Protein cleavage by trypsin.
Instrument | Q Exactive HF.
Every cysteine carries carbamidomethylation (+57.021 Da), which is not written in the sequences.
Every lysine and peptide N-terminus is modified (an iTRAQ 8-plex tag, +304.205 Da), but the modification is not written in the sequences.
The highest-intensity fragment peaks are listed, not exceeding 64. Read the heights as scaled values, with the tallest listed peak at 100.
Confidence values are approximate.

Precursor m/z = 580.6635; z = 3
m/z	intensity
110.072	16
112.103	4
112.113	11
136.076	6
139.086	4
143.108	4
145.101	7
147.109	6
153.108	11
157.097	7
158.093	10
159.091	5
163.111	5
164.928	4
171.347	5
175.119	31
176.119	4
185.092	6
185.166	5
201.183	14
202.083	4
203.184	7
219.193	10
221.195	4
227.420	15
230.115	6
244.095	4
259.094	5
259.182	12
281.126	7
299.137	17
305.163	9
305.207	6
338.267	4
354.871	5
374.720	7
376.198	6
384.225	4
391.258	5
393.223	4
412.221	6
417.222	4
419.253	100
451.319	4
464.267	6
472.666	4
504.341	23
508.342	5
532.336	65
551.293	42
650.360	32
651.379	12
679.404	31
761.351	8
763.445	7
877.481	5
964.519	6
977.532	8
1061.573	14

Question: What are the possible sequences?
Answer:
#1 NIFPSNLVSAAFR, high, 99%

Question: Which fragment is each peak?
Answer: 157.097 [internal PS-CO], 158.093 [y1-NH3], 175.119 [y1], 185.092 [internal PS], 202.083 [internal SN], 230.115 [internal SAA], 281.126 [internal PSN-H2O], 299.137 [internal PSN], 305.163 [y2-NH3], 376.198 [y3-NH3], 391.258 [a1], 393.223 [y3], 412.221 [internal PSNL], 419.253 [b1], 464.267 [y4], 504.341 [a2], 532.336 [b2], 551.293 [y5], 650.360 [y6], 679.404 [b3], 763.445 [y7], 877.481 [y8], 964.519 [y9], 977.532 [b6], 1061.573 [y10]

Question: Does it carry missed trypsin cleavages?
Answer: None.

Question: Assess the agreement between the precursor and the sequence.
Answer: Error in ppm: +0.8 (calculated m/z 580.6630).

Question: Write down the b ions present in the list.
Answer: b1, b2, b3 and b6.